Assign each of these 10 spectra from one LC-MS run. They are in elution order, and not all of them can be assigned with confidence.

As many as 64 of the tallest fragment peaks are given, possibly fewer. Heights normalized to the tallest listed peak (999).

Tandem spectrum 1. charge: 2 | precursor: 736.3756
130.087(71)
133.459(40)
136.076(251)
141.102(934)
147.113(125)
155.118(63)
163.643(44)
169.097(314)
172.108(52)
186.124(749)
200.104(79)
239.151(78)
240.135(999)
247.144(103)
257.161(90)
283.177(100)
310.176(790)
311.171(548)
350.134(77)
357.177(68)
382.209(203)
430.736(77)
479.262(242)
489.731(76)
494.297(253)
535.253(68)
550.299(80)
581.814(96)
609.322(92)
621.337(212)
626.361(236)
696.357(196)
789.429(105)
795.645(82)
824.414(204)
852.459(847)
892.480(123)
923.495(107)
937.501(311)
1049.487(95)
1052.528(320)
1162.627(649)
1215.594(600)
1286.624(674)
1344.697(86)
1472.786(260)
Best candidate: [Carbamidomethyl]-KAYDLQSDAIYK
ID confidence: 85%
Theoretical neutral mass: 1470.7355 Da; Explained intensity: 52%; Bonds covered: 11 of 11; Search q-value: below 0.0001; Measured neutral mass: 1470.737 Da; Residues whose order the peaks leave open: none
Annotation:
147.113: y1
310.176: y2
494.297: y4
609.322: y5
696.357: y6
824.414: y7
937.501: y8
1052.528: y9
1215.594: y10
1286.624: y11
186.124: b1
257.161: b2
535.253: b4
489.731: b8++
1049.487: b9
130.087: y1-NH3
239.151: b2-H2O
240.135: b2-NH3
350.134: int. AYD
357.177: int. DLQ
136.076: imm Y

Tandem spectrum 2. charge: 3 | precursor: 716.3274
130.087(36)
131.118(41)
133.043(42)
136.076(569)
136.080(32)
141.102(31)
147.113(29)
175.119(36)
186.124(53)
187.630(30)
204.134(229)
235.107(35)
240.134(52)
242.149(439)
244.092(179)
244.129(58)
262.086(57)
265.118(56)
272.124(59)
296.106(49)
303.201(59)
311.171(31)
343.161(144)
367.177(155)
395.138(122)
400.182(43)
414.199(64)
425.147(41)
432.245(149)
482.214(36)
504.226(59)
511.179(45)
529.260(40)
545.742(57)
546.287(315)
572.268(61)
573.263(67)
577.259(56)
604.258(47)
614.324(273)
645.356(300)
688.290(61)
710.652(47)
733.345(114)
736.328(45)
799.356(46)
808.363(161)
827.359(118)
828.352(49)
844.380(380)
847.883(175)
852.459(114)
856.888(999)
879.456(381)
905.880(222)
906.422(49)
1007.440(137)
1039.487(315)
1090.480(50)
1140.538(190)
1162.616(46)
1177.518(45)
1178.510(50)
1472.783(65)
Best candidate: [Carbamidomethyl]-VDKGDSGQYTC[Carbamidomethyl]YAVNEVGK
ID confidence: 60%
Lower-ranked matches: VD[Carbamidomethyl]KGDSGQYTC[Carbamidomethyl]YAVNEVGK (10%)
These differ only in where the modification sits.
Measured neutral mass: 2145.960 Da
Annotation, assuming the first:
147.113: y1
204.134: y2
303.201: y3
432.245: y4
546.287: y5
645.356: y6
879.456: y8
1039.487: y9
1140.538: y10
272.124: b2
572.268: b5
844.380: b8
1007.440: b9
504.226: b9++
130.087: y1-NH3
186.124: y2-H2O
529.260: y5-NH3
736.328: y13-NH3++
827.359: b8-NH3
1090.480: b10-H2O
545.742: b10-H2O++
244.129: a2
710.652: p-NH3+++
235.107: int. YA
244.092: int. NE
262.086: int. TC[Carbamidomethyl]
265.118: int. YT
343.161: int. VNE
395.138: int. C[Carbamidomethyl]YA
400.182: int. NEVG
414.199: int. AVNE
425.147: int. YTC[Carbamidomethyl]
133.043: imm C(cam)
136.076: imm Y

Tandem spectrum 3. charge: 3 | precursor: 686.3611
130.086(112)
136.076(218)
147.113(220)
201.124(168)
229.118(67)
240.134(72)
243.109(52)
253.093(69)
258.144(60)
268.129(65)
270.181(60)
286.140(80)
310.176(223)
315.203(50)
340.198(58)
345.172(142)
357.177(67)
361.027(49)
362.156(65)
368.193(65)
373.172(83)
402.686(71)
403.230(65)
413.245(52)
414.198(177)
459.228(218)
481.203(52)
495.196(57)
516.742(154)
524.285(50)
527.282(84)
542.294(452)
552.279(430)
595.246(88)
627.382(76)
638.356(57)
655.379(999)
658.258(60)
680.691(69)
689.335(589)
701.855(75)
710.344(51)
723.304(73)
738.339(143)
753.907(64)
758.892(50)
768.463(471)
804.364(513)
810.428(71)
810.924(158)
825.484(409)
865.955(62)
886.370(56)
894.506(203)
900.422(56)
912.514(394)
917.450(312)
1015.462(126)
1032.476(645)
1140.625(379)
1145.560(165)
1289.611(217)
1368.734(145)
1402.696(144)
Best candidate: [Formyl]-KGAEKLLGSLDIDHNQYK
ID confidence: 85%
Lower-ranked matches: KGAEK[Formyl]LLGSLDIDHNQYK (5%)
These differ only in where the modification sits.
Theoretical neutral mass: 2056.0589 Da; Explained intensity: 85%; Bonds covered: 14 of 17; Measured neutral mass: 2056.061 Da; Residues whose order the peaks leave open: K1-E4
Annotation, assuming the first:
147.113: y1
310.176: y2
552.279: y4
689.335: y5
345.172: y5++
804.364: y6
402.686: y6++
917.450: y7
459.228: y7++
1032.476: y8
516.742: y8++
1145.560: y9
1289.611: y11
1402.696: y12
701.855: y12++
414.198: b4
542.294: b5
655.379: b6
768.463: b7
825.484: b8
413.245: b8++
912.514: b9
1140.625: b11
1368.734: b13
810.428: b15++
130.086: y1-NH3
900.422: y7-NH3
268.129: b3-NH3
524.285: b5-H2O
638.356: b6-NH3
894.506: b9-H2O
627.382: a6
680.691: p-NH3+++
201.124: int. SL
229.118: int. LD
240.134: int. EK-H2O
243.109: int. NQ
253.093: int. DH
258.144: int. EK
373.172: int. GSLD
481.203: int. DIDH
495.196: int. DHNQ
136.076: imm Y

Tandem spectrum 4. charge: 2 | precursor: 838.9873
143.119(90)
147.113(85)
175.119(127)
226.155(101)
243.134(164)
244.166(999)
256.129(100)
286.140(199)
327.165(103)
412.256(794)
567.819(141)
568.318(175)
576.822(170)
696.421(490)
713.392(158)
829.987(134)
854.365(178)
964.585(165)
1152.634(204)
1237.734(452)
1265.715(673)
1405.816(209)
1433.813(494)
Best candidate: [Carbamidomethyl]-LDVTARPIQTLPAPK
ID confidence: 35%
Measured neutral mass: 1675.960 Da
Annotation:
147.113: y1
244.166: y2
412.256: y4
964.585: y9
696.421: y13++
286.140: b2
713.392: b6
1152.634: b10
576.822: b10++
1265.715: b11
1433.813: b13
226.155: y2-H2O
567.819: b10-H2O++
143.119: a1
1237.734: a11
1405.816: a13
829.987: p-H2O++
568.318: b10-H2O++ isotope

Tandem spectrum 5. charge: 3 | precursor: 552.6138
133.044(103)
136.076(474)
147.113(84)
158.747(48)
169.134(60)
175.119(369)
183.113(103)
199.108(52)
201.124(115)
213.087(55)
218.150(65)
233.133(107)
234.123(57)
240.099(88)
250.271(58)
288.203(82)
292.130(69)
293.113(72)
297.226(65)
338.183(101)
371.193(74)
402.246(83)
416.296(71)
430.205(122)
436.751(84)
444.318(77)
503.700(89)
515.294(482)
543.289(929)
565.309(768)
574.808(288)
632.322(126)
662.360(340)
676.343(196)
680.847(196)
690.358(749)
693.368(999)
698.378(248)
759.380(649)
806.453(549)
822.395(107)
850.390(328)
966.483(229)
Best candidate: [Carbamidomethyl]-RESIFC[Carbamidomethyl]IQYNIR
ID confidence: 65%
Lower-ranked matches: RE[Carbamidomethyl]SIFC[Carbamidomethyl]IQYNIR (5%)
These differ only in where the modification sits.
Measured neutral mass: 1654.820 Da
Annotation, assuming the first:
175.119: y1
288.203: y2
402.246: y3
565.309: y4
693.368: y5
806.453: y6
966.483: y7
430.205: b3
543.289: b4
690.358: b5
850.390: b6
676.343: y5-NH3
515.294: a4
662.360: a5
822.395: a6
183.113: int. SI-H2O
201.124: int. SI
292.130: int. QY
133.044: imm C(cam)
136.076: imm Y

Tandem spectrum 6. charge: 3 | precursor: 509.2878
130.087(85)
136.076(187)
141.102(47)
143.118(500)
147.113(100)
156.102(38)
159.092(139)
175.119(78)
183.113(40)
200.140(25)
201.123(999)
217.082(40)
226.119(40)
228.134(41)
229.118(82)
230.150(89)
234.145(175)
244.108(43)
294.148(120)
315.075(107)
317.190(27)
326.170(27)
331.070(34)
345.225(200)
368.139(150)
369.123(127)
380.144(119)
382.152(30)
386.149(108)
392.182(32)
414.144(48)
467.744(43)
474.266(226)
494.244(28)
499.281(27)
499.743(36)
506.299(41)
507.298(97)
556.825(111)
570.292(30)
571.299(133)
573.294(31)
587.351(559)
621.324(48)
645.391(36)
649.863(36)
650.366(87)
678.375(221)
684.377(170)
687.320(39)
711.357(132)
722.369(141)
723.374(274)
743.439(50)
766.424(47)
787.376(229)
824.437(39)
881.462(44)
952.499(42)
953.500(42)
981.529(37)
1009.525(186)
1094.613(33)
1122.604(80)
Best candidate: [Carbamidomethyl]-LGWVRPDLGQLSK
ID confidence: 70%
Measured neutral mass: 1524.842 Da
Annotation:
147.113: y1
234.145: y2
645.391: y6
556.825: y10++
649.863: y11++
678.375: y12++
228.134: b2
881.462: b7
130.087: y1-NH3
143.118: a1
200.140: a2
326.170: int. PDL
499.281: int. GWVR
159.092: imm W

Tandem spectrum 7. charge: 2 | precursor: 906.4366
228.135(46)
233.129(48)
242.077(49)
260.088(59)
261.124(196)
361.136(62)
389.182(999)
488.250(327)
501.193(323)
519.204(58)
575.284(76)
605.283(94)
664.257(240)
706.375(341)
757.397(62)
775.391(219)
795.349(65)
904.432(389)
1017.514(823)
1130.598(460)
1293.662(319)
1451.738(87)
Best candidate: [Carbamidomethyl]-SDTGTYIIEAVNVC[Carbamidomethyl]GR
ID confidence: 70%
Measured neutral mass: 1810.859 Da
Annotation:
605.283: y5
775.391: y7
904.432: y8
1017.514: y9
1130.598: y10
1293.662: y11
1451.738: y13
260.088: b2
361.136: b3
519.204: b5
795.349: b7
242.077: b2-H2O
501.193: b5-H2O
664.257: b6-H2O

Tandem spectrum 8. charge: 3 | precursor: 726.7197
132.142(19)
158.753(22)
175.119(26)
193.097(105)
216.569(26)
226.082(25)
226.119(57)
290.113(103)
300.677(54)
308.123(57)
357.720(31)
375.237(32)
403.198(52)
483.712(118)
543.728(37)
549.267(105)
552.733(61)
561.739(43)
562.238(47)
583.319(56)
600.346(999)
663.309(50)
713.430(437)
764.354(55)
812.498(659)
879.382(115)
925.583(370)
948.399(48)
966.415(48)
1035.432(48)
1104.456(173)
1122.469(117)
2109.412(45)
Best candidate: [Carbamidomethyl]-YSIQNTDSSSLLVIPQVTR
ID confidence: 70%
Measured neutral mass: 2177.137 Da
Annotation:
175.119: y1
375.237: y3
600.346: y5
300.677: y5++
713.430: y6
812.498: y7
925.583: y8
308.123: b2
549.267: b4
663.309: b5
764.354: b6
879.382: b7
966.415: b8
583.319: y5-NH3
290.113: b2-H2O
403.198: b3-H2O
948.399: b8-H2O
1035.432: b9-H2O
1122.469: b10-H2O
193.097: a1
226.119: int. PQ

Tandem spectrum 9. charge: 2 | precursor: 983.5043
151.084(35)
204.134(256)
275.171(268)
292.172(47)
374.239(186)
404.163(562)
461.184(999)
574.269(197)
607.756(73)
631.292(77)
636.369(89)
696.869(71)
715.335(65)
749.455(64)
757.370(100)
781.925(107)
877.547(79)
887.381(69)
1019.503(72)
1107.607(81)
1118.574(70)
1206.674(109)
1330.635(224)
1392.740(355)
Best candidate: C[Pyro-carbamidomethyl]LFGLGEVDDKIYVVAGK
ID confidence: 70%
Measured neutral mass: 1964.994 Da
Annotation:
204.134: y2
275.171: y3
374.239: y4
636.369: y6
749.455: y7
877.547: y8
1107.607: y10
1206.674: y11
1392.740: y13
696.869: y13++
781.925: y15++
404.163: b3
461.184: b4
574.269: b5
631.292: b6
1330.635: b12

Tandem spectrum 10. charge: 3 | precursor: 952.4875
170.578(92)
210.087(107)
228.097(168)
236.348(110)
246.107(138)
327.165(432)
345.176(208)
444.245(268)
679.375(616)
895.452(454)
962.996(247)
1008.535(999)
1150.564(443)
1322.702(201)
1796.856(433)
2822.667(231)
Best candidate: [Carbamidomethyl]-TSVVLSWTKPDFDGGSIITDYLVER
ID confidence: 40%
Measured neutral mass: 2854.441 Da
Annotation:
679.375: y5
895.452: y7
1008.535: y8
1322.702: y12
1796.856: y16
962.996: y17++
246.107: b2
345.176: b3
444.245: b4
228.097: b2-H2O
327.165: b3-H2O

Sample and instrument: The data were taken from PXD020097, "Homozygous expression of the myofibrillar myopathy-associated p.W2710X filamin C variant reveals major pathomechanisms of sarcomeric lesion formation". Origin (species): Mus musculus. Proteolytic enzyme: trypsin. These spectra were measured on Q Exactive.